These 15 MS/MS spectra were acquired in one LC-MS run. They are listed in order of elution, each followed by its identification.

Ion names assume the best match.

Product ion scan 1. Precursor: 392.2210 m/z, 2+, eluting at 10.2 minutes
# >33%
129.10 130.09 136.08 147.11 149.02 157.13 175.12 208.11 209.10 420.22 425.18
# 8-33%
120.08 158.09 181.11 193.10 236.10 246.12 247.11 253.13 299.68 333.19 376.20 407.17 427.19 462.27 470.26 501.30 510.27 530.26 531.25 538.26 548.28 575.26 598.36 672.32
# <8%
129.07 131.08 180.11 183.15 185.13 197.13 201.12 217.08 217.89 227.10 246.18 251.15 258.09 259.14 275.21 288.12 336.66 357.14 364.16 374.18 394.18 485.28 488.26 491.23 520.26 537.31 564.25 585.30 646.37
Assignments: {"y1-H2O": 129.10, "y1": 147.11, "y1-NH3": 130.09, "b4": 425.18, "b2": 209.10, "b5": 538.26, "a5": 510.27, "b4-H2O": 407.17, "a2": 181.11, "y2": 246.18, "y6": 646.37, "int ASE": 288.12, "b5-H2O": 520.26}
ID: HASEIVK
How sure: 0.98

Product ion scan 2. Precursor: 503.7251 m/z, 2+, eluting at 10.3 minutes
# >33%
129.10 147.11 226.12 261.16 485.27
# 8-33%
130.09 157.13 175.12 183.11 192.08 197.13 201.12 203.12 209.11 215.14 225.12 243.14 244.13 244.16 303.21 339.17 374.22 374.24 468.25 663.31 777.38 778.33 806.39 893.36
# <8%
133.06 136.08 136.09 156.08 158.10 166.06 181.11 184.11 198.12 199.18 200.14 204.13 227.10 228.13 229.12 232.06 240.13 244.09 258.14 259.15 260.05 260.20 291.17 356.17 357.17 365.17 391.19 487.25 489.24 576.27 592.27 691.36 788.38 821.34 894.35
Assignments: {"y7": 778.33, "y8": 893.36, "y1": 175.12, "y6": 663.31, "a2": 201.12, "y5": 576.27, "b2": 229.12, "y4": 489.24}
ID: LDDSSDQAR
How sure: 0.90

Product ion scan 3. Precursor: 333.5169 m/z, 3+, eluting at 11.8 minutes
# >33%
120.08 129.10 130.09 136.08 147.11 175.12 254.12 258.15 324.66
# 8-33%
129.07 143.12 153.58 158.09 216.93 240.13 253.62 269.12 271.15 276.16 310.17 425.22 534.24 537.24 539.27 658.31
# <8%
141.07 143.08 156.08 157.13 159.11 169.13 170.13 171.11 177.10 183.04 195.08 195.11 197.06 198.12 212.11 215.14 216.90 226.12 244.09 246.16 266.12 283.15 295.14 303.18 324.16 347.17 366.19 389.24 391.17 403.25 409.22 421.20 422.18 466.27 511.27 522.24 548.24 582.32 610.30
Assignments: {"y1-H2O": 129.10, "y1": 147.11, "y1-NH3": 130.09, "y2-H2O": 258.15, "b2-NH3": 254.12, "b5": 539.27, "y2": 276.16, "b2": 271.15, "int PGN": 269.12, "b4": 425.22, "a5": 511.27, "y3": 389.24, "b5-NH3": 522.24, "b6": 610.30}
ID: NRPGNALEK
How sure: 0.99

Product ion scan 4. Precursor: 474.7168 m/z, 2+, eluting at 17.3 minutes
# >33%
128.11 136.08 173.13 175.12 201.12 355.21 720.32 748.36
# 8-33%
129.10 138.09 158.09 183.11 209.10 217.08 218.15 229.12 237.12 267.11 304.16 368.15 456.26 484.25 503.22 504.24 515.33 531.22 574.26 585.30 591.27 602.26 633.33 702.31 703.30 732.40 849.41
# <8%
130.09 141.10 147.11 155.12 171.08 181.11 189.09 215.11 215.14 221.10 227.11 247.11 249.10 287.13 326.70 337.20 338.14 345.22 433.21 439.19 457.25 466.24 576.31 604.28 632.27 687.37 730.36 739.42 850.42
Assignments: {"a2": 201.12, "y1": 175.12, "y6": 720.32, "y5": 591.27, "y2": 304.16, "y1-NH3": 158.09, "b2": 229.12, "y6-H2O": 702.31, "y4": 504.24, "y2-NH3": 287.13, "y3": 433.21}
ID: DLESAEER
How sure: 0.99

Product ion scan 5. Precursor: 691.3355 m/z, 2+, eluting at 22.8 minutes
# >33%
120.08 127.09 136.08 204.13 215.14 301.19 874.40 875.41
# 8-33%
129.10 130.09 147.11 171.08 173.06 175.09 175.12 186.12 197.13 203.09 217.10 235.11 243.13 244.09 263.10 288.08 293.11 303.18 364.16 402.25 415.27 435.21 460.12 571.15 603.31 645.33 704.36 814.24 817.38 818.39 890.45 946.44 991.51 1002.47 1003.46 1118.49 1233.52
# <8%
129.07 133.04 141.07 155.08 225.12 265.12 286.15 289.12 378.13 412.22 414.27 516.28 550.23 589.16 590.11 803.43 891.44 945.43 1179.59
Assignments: {"y3": 301.19, "y2": 204.13, "y1-H2O": 129.10, "a2": 175.09, "y1": 147.11, "y7": 704.36, "y1-NH3": 130.09, "y9": 890.45, "b2": 203.09, "y6": 603.31, "y2-H2O": 186.12, "y10": 991.51, "y4-NH3": 412.22, "y8": 803.43, "y12": 1179.59, "y5": 516.28}
ID: AMSTTSVTSSQPGK
How sure: 0.99

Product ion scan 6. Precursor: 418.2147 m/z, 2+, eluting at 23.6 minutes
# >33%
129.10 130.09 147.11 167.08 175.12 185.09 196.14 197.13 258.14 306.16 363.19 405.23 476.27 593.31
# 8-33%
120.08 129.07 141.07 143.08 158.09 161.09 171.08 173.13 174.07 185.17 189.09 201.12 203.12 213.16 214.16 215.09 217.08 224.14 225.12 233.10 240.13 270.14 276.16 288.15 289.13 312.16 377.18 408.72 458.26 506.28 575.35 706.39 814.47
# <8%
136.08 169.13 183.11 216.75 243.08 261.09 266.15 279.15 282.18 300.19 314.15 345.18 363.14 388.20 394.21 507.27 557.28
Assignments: {"y3": 363.19, "y4": 476.27, "y1": 147.11, "y1-H2O": 129.10, "y2-H2O": 258.14, "y1-NH3": 130.09, "y5": 575.35, "a2": 233.10, "y2": 276.16, "y4-H2O": 458.26, "y3-H2O": 345.18, "b2": 261.09, "b2-H2O": 243.08, "int VLS-H2O": 282.18, "int VLS": 300.19}
ID: EMVLSEK
How sure: 0.99
Probable co-eluting peptide: QLSTVMR, charge 2, m/z 417.73; its peaks: y1 175.12, y2 306.16, y3 405.23, y4 506.28, y5 593.31, y6 706.39

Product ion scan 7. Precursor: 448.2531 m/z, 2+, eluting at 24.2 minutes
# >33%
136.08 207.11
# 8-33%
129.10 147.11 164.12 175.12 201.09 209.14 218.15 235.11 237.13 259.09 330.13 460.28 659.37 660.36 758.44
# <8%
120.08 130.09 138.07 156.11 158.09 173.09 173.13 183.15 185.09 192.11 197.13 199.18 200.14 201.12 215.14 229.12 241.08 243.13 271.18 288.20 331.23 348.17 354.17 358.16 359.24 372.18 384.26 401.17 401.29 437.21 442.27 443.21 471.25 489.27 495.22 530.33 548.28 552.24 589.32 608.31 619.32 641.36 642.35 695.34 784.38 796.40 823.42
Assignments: {"a2": 209.14, "y1": 175.12, "y5": 659.37, "y6": 758.44, "b2": 237.13, "y1-NH3": 158.09, "y2-NH3": 271.18, "int EEL": 372.18, "y4": 530.33, "int EEL-H2O": 354.17, "y3": 401.29, "int VEE": 358.16, "y5-H2O": 641.36, "y2": 288.20, "b4": 495.22, "b3-H2O": 348.17, "y3-NH3": 384.26, "b5": 608.31, "int VEEL": 471.25}
ID: HVEELLR
How sure: 0.99

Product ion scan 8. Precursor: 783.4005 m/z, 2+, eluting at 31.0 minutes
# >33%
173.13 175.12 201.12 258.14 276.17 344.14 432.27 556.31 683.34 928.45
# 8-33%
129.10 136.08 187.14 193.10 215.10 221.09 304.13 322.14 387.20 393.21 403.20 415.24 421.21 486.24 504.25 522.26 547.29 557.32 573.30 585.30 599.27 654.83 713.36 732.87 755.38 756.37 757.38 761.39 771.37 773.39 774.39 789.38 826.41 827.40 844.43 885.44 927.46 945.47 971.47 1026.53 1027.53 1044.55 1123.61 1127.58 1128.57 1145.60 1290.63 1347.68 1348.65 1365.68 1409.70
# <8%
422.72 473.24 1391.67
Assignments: {"a2": 173.13, "y1": 175.12, "y3": 432.27, "b2": 201.12, "b3": 258.14, "y12 2+": 683.34, "y8-NH3": 928.45, "y6-NH3": 756.37, "precursor-H2O 2+": 774.39, "y6": 773.39, "y8": 945.47, "Y immonium": 136.08, "y12-NH3": 1348.65, "int GYT": 322.14, "y10-NH3": 1128.57, "int GYT-H2O": 304.13, "y7-NH3": 827.40, "y11-H2O": 1290.63, "a4": 393.21, "y8-H2O": 927.46, "y9-NH3": 1027.53, "y10 2+": 573.30, "b4-H2O": 403.20, "b5-H2O": 504.25, "y7": 844.43, "int GY-CO": 193.10, "y3-NH3": 415.24, "b5": 522.26, "y6-H2O": 755.38, "b4": 421.21, "y10": 1145.60, "y7-H2O": 826.41, "y4": 547.29, "y9-H2O": 1026.53, "y12": 1365.68, "y11 2+": 654.83, "int GY": 221.09, "y13 2+": 732.87, "y9": 1044.55, "y12-H2O": 1347.68, "y10-H2O": 1127.58, "int PEDTR": 599.27, "y8 2+": 473.24, "b13": 1391.67, "y7 2+": 422.72}
ID: TVGYTVTAPEDTRR
How sure: 0.98

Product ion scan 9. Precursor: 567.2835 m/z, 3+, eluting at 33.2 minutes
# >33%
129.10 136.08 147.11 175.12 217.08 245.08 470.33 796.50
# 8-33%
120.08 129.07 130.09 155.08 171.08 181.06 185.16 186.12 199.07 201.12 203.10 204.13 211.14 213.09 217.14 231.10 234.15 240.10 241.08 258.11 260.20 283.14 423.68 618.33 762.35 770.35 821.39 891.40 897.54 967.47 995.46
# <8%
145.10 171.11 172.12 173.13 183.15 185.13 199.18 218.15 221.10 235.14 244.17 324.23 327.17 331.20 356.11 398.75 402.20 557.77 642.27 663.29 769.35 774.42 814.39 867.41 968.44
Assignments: {"y1-H2O": 129.10, "a2": 217.08, "y4": 470.33, "b2": 245.08, "y1": 147.11, "y7": 796.50, "y1-NH3": 130.09, "y8": 897.54, "y2": 260.20, "int PTQ": 327.17, "int DGKT": 402.20, "b3-H2O": 356.11, "y7 2+": 398.75, "int PLL": 324.23}
ID: DEEEDGKTPTQPLLK
How sure: 0.90

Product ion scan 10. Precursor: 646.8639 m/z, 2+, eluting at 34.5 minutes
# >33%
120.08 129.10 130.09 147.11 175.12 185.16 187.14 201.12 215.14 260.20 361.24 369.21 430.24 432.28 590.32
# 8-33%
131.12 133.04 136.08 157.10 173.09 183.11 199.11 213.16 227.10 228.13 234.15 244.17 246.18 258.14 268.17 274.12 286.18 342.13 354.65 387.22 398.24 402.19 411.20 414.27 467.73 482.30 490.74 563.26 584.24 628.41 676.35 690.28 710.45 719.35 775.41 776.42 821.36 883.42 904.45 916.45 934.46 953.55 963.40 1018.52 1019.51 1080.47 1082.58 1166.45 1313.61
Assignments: {"y1-H2O": 129.10, "y1": 147.11, "y1-NH3": 130.09, "y10 2+": 590.32, "b7 2+": 411.20, "b8": 934.46, "y2": 246.18, "b7": 821.36, "y8": 953.55, "int PED": 342.13, "y6": 710.45, "b7-H2O 2+": 402.19, "y9": 1082.58, "b8-H2O": 916.45, "b8 2+": 467.73}
ID: IPEDQHTLLVK
How sure: 0.99

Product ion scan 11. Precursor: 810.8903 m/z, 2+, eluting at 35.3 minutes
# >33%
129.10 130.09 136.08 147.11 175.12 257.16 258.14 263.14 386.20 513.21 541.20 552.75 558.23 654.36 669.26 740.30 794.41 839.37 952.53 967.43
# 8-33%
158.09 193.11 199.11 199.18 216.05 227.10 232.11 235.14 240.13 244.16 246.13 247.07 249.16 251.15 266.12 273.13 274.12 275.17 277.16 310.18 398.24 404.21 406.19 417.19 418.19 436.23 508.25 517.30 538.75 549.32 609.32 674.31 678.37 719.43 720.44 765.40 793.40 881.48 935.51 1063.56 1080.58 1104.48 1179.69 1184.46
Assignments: {"b5": 669.26, "b6": 740.30, "b4": 541.20, "a4": 513.21, "Y immonium": 136.08, "b8": 967.43, "y1-H2O": 129.10, "b7": 839.37, "y1": 147.11, "y3-H2O": 386.20, "y2-NH3": 258.14, "y2-H2O": 257.16, "int EYHQ": 558.23, "y1-NH3": 130.09, "y8": 952.53, "b9 2+": 552.75, "y5": 654.36, "int HL": 251.15, "y4": 517.30, "b9": 1104.48, "y2": 275.17, "int HQ": 266.12, "y7": 881.48, "y9-NH3": 1063.56, "y3": 404.21, "y10 2+": 609.32, "y9": 1080.58, "int QHLE": 508.25, "int HQAV": 436.23}
ID: (-17.03)-QEYHQAVQHLEQK
How sure: 0.99

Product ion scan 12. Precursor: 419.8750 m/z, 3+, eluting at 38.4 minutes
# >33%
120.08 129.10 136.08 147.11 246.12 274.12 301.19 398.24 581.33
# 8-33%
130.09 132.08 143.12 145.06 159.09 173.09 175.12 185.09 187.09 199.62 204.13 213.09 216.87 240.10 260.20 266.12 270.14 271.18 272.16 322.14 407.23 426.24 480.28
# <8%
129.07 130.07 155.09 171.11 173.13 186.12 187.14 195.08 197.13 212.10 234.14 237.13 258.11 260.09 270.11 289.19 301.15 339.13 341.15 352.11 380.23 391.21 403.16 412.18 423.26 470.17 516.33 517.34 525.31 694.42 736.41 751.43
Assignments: {"y4": 398.24, "y3": 301.19, "a2": 246.12, "b2": 274.12, "y1": 147.11, "y6-NH3": 581.33, "y1-H2O": 129.10, "y2": 204.13, "y1-NH3": 130.09, "int EQ-H2O": 240.10, "y5-NH3": 480.28, "W immonium": 159.09, "y4 2+": 199.62, "y4-H2O": 380.23, "y2-H2O": 186.12, "b3": 403.16, "int VP": 197.13, "int EQ": 258.11}
ID: SWEQETVPPGK
How sure: 0.99

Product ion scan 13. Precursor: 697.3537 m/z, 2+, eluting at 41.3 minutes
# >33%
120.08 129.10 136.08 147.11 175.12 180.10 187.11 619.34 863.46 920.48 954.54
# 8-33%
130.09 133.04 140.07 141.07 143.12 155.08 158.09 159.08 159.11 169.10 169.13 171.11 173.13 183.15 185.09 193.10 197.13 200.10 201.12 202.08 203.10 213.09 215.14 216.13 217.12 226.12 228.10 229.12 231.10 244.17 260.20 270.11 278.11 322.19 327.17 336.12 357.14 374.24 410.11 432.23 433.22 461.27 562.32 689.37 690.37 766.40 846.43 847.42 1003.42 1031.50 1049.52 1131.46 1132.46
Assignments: {"y9": 920.48, "y1-H2O": 129.10, "y6": 619.34, "F immonium": 120.08, "y8": 863.46, "y1": 147.11, "b2": 187.11, "y1-NH3": 130.09, "y10": 1049.52, "y4": 461.27, "a2": 159.11, "b3-H2O": 226.12, "a3": 216.13, "b2-H2O": 169.10, "y8 2+": 432.23, "y7": 766.40, "b4-H2O": 327.17, "y3": 374.24, "y2": 260.20, "y5": 562.32, "y8-NH3": 846.43}
ID: VSGTEGPFGTSNIK
How sure: 0.99

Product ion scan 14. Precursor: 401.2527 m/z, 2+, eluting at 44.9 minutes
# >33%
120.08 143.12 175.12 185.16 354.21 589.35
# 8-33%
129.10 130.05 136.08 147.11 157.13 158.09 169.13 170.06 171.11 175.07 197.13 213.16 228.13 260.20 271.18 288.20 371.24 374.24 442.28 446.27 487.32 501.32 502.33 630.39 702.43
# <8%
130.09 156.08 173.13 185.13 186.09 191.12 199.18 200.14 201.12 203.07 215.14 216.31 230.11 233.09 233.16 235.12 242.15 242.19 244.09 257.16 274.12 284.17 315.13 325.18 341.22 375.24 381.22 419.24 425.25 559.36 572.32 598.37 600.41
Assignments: {"y5": 589.35, "a2": 185.16, "y1": 175.12, "y3-NH3": 354.21, "F immonium": 120.08, "y4": 442.28, "y3": 371.24, "int PV": 197.13, "int PV-CO": 169.13, "y6": 702.43, "b2": 213.16, "y1-NH3": 158.09, "y4-NH3": 425.25, "y2-NH3": 257.16, "y5-NH3": 572.32}
ID: VLFAPVR
How sure: 0.99

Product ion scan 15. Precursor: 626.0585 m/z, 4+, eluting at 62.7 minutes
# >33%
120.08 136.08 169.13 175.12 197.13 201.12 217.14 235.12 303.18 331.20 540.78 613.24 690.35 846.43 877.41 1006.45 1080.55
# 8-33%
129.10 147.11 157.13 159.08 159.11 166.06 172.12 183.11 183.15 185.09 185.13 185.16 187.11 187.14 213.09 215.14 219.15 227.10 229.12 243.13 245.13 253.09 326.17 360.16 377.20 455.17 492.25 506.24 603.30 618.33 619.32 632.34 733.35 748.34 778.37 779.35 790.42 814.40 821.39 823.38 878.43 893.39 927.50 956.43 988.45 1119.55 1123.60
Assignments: {"y2": 303.18, "b6": 613.24, "y1": 175.12, "y7": 846.43, "y9 2+": 540.78, "y9": 1080.55, "y6": 733.35, "y8 2+": 492.25, "y5": 618.33, "int DPI": 326.17, "b8": 823.38, "int MAHD": 455.17, "b2": 159.08}
ID: SAMAHDPISPVLSDPHLDTVDQR
How sure: 0.90

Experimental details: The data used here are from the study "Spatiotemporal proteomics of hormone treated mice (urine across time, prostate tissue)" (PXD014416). The sample was obtained from Mus musculus. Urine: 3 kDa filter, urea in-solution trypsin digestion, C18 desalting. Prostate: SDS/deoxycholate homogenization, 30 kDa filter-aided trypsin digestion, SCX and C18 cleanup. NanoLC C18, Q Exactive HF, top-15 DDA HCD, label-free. Experimental condition: material: prostate; treatment: untreated; time: 8 weeks. Enzyme: trypsin. For these spectra the fragmentation method was HCD.